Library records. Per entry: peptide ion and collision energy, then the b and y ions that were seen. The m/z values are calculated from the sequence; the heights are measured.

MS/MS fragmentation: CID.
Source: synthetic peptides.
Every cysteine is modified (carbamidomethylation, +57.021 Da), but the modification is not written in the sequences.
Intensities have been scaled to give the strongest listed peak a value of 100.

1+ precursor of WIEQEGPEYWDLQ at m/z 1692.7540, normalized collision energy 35
• 561.267(12) "y4"
• 686.314(27) "b5"
• 724.330(12) "y5"
• 743.336(4) "b6"
• 840.389(8) "b7"
• 950.425(38) "y7"
• 969.431(46) "b8"
• 1007.447(100) "y8"
• 1132.495(58) "b9"
• 1136.490(38) "y9"
• 1264.548(23) "y10"
• 1318.574(58) "b10"
• 1433.601(77) "b11"
• 1546.685(62) "b12"

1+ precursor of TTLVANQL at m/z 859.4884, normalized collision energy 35
• 260.160(5) "y2"
• 316.187(2) "b3"
• 374.203(16) "y3"
• 415.255(9) "b4"
• 445.241(25) "y4"
• 486.292(10) "b5"
• 544.309(29) "y5"
• 600.335(18) "b6"
• 657.393(32) "y6"
• 728.394(100) "b7"
• 758.441(2) "y7"

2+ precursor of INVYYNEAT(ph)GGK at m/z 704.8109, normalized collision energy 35
• 228.134(37) "b2"
• 261.156(7) "y3"
• 327.203(39) "b3"
• 378.650(1) "y7^2"
• 442.170(10) "y4"
• 460.181(3) "y8^2"
• 490.266(26) "b4"
• 513.207(8) "y5"
• 541.713(4) "y9^2"
• 591.247(47) "y10^2"
• 642.249(17) "y6"
• 648.269(18) "y11^2"
• 653.329(24) "b5"
• 756.292(48) "y7"
• 767.372(6) "b6"
• 896.415(8) "b7"
• 919.356(76) "y8"
• 967.452(5) "b8"
• 1082.419(100) "y9"
• 1148.466(2) "b9"
• 1181.487(61) "y10"
• 1262.509(3) "b11"
• 1295.530(3) "y11"

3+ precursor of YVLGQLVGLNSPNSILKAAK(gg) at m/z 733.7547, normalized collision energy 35
• 261.156(3) "y1"
• 263.139(5) "b2"
• 332.193(1) "y2"
• 376.223(2) "b3"
• 403.230(1) "y3"
• 528.314(4) "y9^2"
• 531.325(3) "y4"
• 561.303(2) "b5"
• 571.830(3) "y10^2"
• 628.852(3) "y11^2"
• 644.409(7) "y5"
• 674.387(4) "b6"
• 685.394(3) "y12^2"
• 713.904(11) "y13^2"
• 757.493(2) "y6"
• 763.438(16) "y14^2"
• 773.456(5) "b7"
• 819.981(4) "y15^2"
• 830.477(1) "b8"
• 844.525(1) "y7"
• 884.010(4) "y16^2"
• 912.521(15) "y17^2"
• 934.536(1) "b18^2"
• 943.561(2) "b9"
• 970.054(100) "b19^2"
• 1018.597(1) "y19^2"
• 1055.621(2) "y9"
• 1057.604(1) "b10"
• 1144.636(2) "b11"

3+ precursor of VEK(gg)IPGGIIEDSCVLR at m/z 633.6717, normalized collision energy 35
• 229.118(8) "b2"
• 288.203(15) "y2"
• 317.671(1) "y5^2"
• 369.711(1) "b6^2"
• 375.184(3) "y6^2"
• 387.271(13) "y3"
• 398.222(8) "b7^2"
• 439.705(11) "y7^2"
• 454.764(49) "b8^2"
• 471.256(13) "b3"
• 496.247(89) "y8^2"
• 511.306(56) "b9^2"
• 547.302(26) "y4"
• 552.790(7) "y9^2"
• 575.827(53) "b10^2"
• 581.300(6) "y10^2"
• 584.340(69) "b4"
• 609.811(9) "y11^2"
• 658.337(66) "y12^2"
• 676.856(12) "b12^2"
• 681.393(7) "b5"
• 714.879(10) "y13^2"
• 738.414(5) "b6"
• 749.361(82) "y6"
• 756.872(9) "b13^2"
• 795.436(15) "b7"
• 806.406(20) "b14^2"
• 835.948(33) "y14^2"
• 862.948(46) "b15^2"
• 878.404(100) "y7"
• 900.470(4) "y15^2"
• 908.520(80) "b8"
• 991.488(24) "y8"
• 1021.604(11) "b9"
• 1315.667(2) "y12"

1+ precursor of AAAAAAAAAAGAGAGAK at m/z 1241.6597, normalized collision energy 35
• 356.193(5) "b5"
• 403.230(21) "y5"
• 427.230(31) "b6"
• 474.267(21) "y6"
• 498.267(58) "b7"
• 531.289(94) "y7"
• 569.304(100) "b8"
• 602.326(88) "y8"
• 640.341(84) "b9"
• 673.363(81) "y9"
• 711.378(42) "b10"
• 744.400(72) "y10"
• 768.400(88) "b11"
• 815.437(70) "y11"
• 839.437(41) "b12"
• 886.474(48) "y12"
• 896.458(71) "b13"
• 957.511(35) "y13"
• 967.496(34) "b14"
• 1024.517(41) "b15"
• 1028.548(27) "y14"
• 1095.554(24) "b16"
• 1099.585(33) "y15"
• 1170.623(5) "y16"